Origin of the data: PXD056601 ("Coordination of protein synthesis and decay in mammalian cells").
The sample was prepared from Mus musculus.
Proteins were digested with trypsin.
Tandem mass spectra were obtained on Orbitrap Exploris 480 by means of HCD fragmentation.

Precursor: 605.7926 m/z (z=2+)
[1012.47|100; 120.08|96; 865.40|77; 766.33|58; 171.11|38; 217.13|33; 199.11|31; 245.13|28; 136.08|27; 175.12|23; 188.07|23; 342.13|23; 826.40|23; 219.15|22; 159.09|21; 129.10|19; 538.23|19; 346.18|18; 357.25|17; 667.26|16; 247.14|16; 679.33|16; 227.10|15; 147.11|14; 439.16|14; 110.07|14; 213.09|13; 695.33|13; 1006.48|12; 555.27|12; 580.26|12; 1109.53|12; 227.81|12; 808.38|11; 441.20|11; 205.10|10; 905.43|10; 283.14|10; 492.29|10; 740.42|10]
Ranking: {"TPFVVEVPDW + a sodium ion in place of a proton (+21.982 Da) (site open)": 0.90}
Protein match: Peptidyl-prolyl cis-trans isomerase C (Ppic, P30412)
Residues: 203-212
Organism: Mus musculus
Precursor neutral mass: 1209.571 Da
Explained peaks: y8 at 1012.47, immonium F at 120.08, y7 at 865.40, y6 at 766.33, a2 at 171.11, internal PF-CO at 217.13, b2 at 199.11, internal PF at 245.13, internal FV-CO at 219.15, immonium W at 159.09, b3 at 346.18, y5 at 667.26, internal FV at 247.14, internal PD at 213.09, b6 at 695.33, b9 at 1006.48, y9 at 1109.53, y1 at 205.10